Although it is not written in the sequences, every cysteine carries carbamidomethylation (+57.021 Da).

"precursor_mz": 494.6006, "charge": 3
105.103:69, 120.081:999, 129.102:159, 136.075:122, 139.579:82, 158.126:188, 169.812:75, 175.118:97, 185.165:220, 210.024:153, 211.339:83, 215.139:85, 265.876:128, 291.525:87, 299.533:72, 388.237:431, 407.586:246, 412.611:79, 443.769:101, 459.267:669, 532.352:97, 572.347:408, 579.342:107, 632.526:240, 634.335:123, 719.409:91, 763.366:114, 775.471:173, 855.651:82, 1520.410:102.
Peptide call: KTNNFSAFLANVR (90%)
PTMs: none; Elemental formula: C66H104N20O19; Calculated monoisotopic mass: 1480.7787 Da; Share of listed intensity explained: 49%; Cleavages seen: 5 of 12; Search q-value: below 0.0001; Protein: Kinetochore protein Spc25 (SPC25, Q9HBM1); Protein positions: 203-215; Taxon: Homo sapiens; Neutral mass: 1480.780 Da; Order taken from the database: K1-A7, N11-V12
Marked peaks:
| m/z | ion |
|---|---|
| 120.081 | imm. F |
| 175.118 | y1 |
| 388.237 | y3 |
| 459.267 | y4 |
| 572.347 | y5 |
| 719.409 | y6 |
| 763.366 | b7 |

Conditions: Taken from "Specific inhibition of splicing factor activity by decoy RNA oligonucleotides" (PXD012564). The sample was sourced from Homo sapiens. Cleaved with trypsin. The measurements were made on Q Exactive. Processing: isotope clusters collapsed and converted to charge 1; other peaks left as measured.